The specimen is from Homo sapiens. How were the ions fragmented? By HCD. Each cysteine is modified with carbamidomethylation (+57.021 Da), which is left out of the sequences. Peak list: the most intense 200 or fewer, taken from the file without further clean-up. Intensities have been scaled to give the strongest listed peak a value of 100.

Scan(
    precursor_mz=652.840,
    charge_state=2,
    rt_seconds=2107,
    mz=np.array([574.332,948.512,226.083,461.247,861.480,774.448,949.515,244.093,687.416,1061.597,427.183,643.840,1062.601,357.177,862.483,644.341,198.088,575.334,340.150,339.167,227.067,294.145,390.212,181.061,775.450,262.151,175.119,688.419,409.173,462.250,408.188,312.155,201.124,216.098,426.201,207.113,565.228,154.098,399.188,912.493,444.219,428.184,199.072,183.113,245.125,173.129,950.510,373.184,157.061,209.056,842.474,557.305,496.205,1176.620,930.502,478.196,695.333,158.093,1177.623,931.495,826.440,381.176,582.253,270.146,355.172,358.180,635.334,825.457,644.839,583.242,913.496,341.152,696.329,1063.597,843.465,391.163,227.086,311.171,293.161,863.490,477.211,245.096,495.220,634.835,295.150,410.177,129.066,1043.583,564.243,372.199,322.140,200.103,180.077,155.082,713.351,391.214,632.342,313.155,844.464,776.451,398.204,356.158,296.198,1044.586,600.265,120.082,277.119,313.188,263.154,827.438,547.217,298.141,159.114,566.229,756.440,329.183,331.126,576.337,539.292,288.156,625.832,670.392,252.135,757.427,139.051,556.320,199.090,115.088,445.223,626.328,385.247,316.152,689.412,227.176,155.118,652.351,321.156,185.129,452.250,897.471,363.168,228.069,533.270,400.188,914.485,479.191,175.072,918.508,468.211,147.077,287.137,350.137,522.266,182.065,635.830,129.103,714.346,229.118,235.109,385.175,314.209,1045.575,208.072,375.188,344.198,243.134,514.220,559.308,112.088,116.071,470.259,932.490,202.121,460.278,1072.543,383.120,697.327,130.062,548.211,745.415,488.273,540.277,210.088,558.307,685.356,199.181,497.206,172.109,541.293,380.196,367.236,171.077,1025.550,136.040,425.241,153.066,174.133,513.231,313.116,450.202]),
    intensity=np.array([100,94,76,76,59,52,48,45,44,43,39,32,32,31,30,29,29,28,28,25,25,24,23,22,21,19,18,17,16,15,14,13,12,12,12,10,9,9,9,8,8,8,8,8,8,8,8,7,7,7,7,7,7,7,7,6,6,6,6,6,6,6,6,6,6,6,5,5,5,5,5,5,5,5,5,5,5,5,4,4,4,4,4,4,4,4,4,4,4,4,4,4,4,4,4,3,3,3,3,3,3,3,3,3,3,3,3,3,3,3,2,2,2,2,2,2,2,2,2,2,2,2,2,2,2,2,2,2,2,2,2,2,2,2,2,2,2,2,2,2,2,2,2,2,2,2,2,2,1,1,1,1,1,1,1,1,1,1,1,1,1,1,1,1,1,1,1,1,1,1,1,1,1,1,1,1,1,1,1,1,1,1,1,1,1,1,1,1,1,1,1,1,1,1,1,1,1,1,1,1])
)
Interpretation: QDLSSSILAQSR (strong)
Explained intensity: 76%; Source protein: Perilipin-3 (PLIN3, O60664); Taxon: Homo sapiens; Measured neutral mass: 1303.665 Da; Stretches of unproven order: none
What each peak is:
imm R-NH3	112.088
int(SS-CO)	147.077
int(SS-H2O)	157.061
y1-NH3	158.093
int(AQ-CO)	172.109
int(LS-CO)	173.129
int(LS-CO) isotope	174.133
int(SS)	175.072
y1	175.119
int(LS-H2O)	183.113
int(LA)	185.129
int(IL-CO)	199.181
int(AQ)	200.103
int(LS)	201.124
a2	216.098
b2-H2O	226.083
b2-NH3	227.067
b2-H2O isotope	227.086
int(IL)	227.176
b2-NH3 isotope	228.069
int(DL)	229.118
b2	244.093
b2 isotope	245.096
y2-NH3	245.125
y2	262.151
y2 isotope	263.154
int(LSS-H2O)	270.146
int(AQS)	287.137
int(LSS)	288.156
int(SIL-H2O)	296.198
int(DLS-H2O)	298.141
int(LAQ)	313.188
int(SIL)	314.209
int(DLS)	316.152
a3	329.183
b3-H2O	339.167
b3-NH3	340.150
b3-NH3 isotope	341.152
b3	357.177
b3 isotope	358.180
y3-H2O	372.199
y3-NH3	373.184
int(LSSS)	375.188
int(SILA)	385.247
y3	390.212
y3 isotope	391.214
b4-H2O	426.201
b4-NH3	427.183
b4-NH3 isotope	428.184
y4-NH3	444.219
y4-NH3 isotope	445.223
y4	461.247
y4 isotope	462.250
b5-H2O	513.231
b5-NH3	514.220
y5-H2O	556.320
y5-NH3	557.305
y5-NH3 isotope	558.307
y5	574.332
y5 isotope	575.334
y5 2nd isotope	576.337
b6-H2O	600.265
parent-H2O(2+)	643.840
parent-H2O(2+) isotope	644.341
parent-H2O(2+) 2nd isotope	644.839
y6-NH3	670.392
y6	687.416
y6 isotope	688.419
b7-H2O	713.351
y7-H2O	756.440
y7-NH3	757.427
y7	774.448
y7 isotope	775.450
y7 2nd isotope	776.451
y8-H2O	843.465
y8-H2O isotope	844.464
y8	861.480
y8 isotope	862.483
y8 2nd isotope	863.490
b9-H2O	897.471
y9-H2O	930.502
y9	948.512
y9 isotope	949.515
y9 2nd isotope	950.510
y10-H2O	1043.583
y10-H2O isotope	1044.586
y10	1061.597
y10 isotope	1062.601
y10 2nd isotope	1063.597
y11	1176.620
y11 isotope	1177.623